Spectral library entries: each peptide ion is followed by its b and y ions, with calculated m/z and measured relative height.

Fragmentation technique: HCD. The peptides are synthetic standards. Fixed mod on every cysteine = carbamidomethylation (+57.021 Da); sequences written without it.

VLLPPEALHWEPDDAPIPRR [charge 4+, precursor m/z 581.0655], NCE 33
175.119 160 y1
213.160 659 b2
214.640 60 y3^2
319.708 70 y5^2
326.244 40 b3
355.227 889 y6^2
412.741 250 y7^2
428.273 90 y3
470.254 30 y8^2
518.780 410 y9^2
534.611 10 y13^3
558.290 60 y14^3
583.302 80 y10^2
601.304 40 y15^3
633.655 529 y16^3
638.410 70 y5
666.006 999 y17^3
676.341 230 y11^2
709.447 130 y6
744.871 180 y12^2
801.413 60 y13^2
824.474 50 y7
836.931 80 y14^2
901.453 60 y15^2
949.979 420 y16^2
998.505 40 y17^2
1036.553 40 y9

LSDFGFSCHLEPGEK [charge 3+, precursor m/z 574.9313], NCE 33
147.113 160 y1
201.123 240 b2
276.155 40 y2
316.150 110 b3
333.177 70 y3
405.211 40 y7^2
430.230 999 y4
485.227 50 y8^2
526.219 30 b9^2
528.743 150 y9^2
559.272 130 y5
602.277 150 y10^2
630.788 430 y11^2
672.356 120 y6
695.808 20 b12^2
704.322 390 y12^2
761.835 250 y13^2
805.351 390 y14^2
809.415 150 y7
969.446 90 y8
1051.430 40 b9
1056.478 210 y9
1203.546 50 y10
1260.568 100 y11

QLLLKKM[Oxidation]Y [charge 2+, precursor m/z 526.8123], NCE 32
182.081 140 y1
242.150 370 b2
329.117 390 y2
349.699 120 y5^2
355.234 240 b3
406.241 230 y6^2
436.275 420 b7^2
457.212 619 y3
462.783 110 y7^2
585.307 759 y4
698.391 759 y5
724.508 50 b6
811.475 999 y6
924.559 120 y7

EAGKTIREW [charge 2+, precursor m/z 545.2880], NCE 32
201.087 50 b2
205.097 80 y1
258.108 20 b3
378.722 20 b7^2
386.203 20 b4
416.737 70 y6^2
443.243 220 b8^2
445.248 230 y7^2
480.767 220 y8^2
487.251 30 b5
490.241 150 y3
603.325 280 y4
704.373 999 y5
756.436 20 b7
832.468 80 y6
885.479 40 b8
889.489 330 y7
960.526 30 y8

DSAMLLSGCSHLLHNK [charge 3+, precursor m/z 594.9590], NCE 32
131.081 21 y2^2
147.113 74 y1
203.066 223 b2
261.156 351 y2
274.103 531 b3
398.215 287 y3
405.144 223 b4
424.741 21 y7^2
504.756 64 y8^2
511.299 191 y4
518.228 85 b5
533.267 308 y9^2
576.783 924 y10^2
624.383 74 y5
631.312 11 b6
633.325 999 y11^2
689.867 691 y12^2
718.344 21 b7
755.387 383 y13^2
761.442 106 y6
775.365 21 b8
790.905 170 y14^2
834.421 42 y15^2
848.474 117 y7
1008.504 53 y8
1065.526 117 y9
1152.558 276 y10
1265.642 64 y11

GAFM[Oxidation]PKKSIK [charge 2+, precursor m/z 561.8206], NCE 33
129.066 60 b2
147.113 559 y1
276.134 669 b3
350.739 70 y6^2
423.170 170 b4
424.257 100 y7^2
475.324 100 y4
497.791 150 y8^2
533.310 60 y9^2
603.419 70 y5
700.472 999 y6
847.507 130 y7
976.528 90 b9

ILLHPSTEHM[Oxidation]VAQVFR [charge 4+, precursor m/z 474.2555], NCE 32
175.119 150 y1
227.175 140 b2
322.187 140 y2
392.534 40 b10^3
421.256 160 y3
433.731 20 y7^2
473.235 50 y12^3
477.318 40 b4
491.922 50 b13^3
502.261 120 y8^2
514.780 50 b9^2
518.921 240 y13^3
549.314 250 y4
556.616 30 y14^3
588.298 80 b10^2
594.310 90 y15^3
617.306 70 y10^2
620.352 460 y5
637.832 30 b11^2
660.822 130 y11^2
673.350 20 b12^2
709.348 999 y12^2
719.420 310 y6
737.380 30 b13^2
777.878 50 y13^2
834.420 10 y14^2
866.455 90 y7
891.493 20 b8
1003.514 40 y8

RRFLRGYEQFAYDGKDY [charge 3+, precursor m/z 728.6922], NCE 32
157.108 34 b2^2
182.081 861 y1
297.108 310 y2
365.235 69 b5^2
416.180 138 y7^2
425.203 155 y3
475.278 34 b7^2
482.225 327 y4
539.799 207 b8^2
597.251 69 y5
603.828 155 b9^2
677.362 241 b10^2
712.881 482 b11^2
794.413 465 b12^2
851.926 999 b13^2
862.899 52 y14^2
880.437 844 b14^2
944.484 172 b15^2
1001.998 52 b16^2

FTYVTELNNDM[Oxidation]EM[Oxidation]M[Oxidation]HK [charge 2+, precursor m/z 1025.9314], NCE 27
249.123 169 b2
284.172 113 y2
412.187 718 b3
431.207 141 y3
511.255 478 b4
612.303 183 b5
720.284 113 y11^2
741.345 183 b6
770.807 506 y12^2
820.342 436 y13^2
854.320 183 y6
901.873 549 y14^2
969.347 169 y7
1083.390 408 y8
1197.433 999 y9
1310.517 788 y10
1439.560 366 y11
1540.608 971 y12

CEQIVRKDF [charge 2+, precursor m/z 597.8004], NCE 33
166.086 60 y1
281.113 90 y2
290.081 569 b2
409.208 90 y3
418.139 569 b3
453.264 110 y7^2
457.747 50 b7^2
515.261 519 b8^2
517.785 110 y8^2
531.223 130 b4
565.309 350 y4
664.378 669 y5
777.462 709 y6
786.393 110 b6
905.520 999 y7
914.488 90 b7
1034.563 200 y8

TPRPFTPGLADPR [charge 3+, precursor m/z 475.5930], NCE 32
175.119 90 y1
272.172 999 y2
300.169 20 b5^2
350.692 20 b6^2
355.209 30 b3
363.201 30 y7^2
427.730 20 b8^2
458.236 30 y4
484.272 10 b9^2
571.320 60 y5
599.330 140 b5
628.341 110 y6
700.378 170 b6
725.394 90 y7
854.452 90 b8

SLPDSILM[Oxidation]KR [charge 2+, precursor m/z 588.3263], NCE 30
175.119 30 y1
201.123 60 b2
382.228 70 y6^2
439.742 20 y7^2
450.249 20 y3
488.268 999 y8^2
544.810 20 y9^2
563.333 50 y4
676.417 20 y5
763.449 80 y6
878.476 60 y7
975.529 200 y8

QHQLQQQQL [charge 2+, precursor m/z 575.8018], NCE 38
132.102 238 y1
254.137 48 b4^2
260.160 174 y2
266.125 919 b2
318.167 270 b5^2
382.196 143 b6^2
388.219 16 y3
394.183 999 b3
446.225 16 b7^2
507.267 777 b4
635.326 650 b5
763.385 349 b6
891.443 111 b7

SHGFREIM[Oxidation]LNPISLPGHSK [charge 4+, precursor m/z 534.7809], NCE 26
225.098 50 b2
263.143 120 y5^2
280.164 50 y8^3
319.685 10 y6^2
371.204 20 y3
401.198 160 b10^3
428.225 20 y4
433.549 30 b11^3
468.269 30 y9^2
487.729 80 b8^2
500.254 60 b13^3
525.278 470 y5
544.271 70 b9^2
601.293 999 b10^2
638.362 50 y6
649.819 60 b11^2
706.361 30 b12^2
725.394 549 y7
749.877 60 b13^2
1201.578 40 b10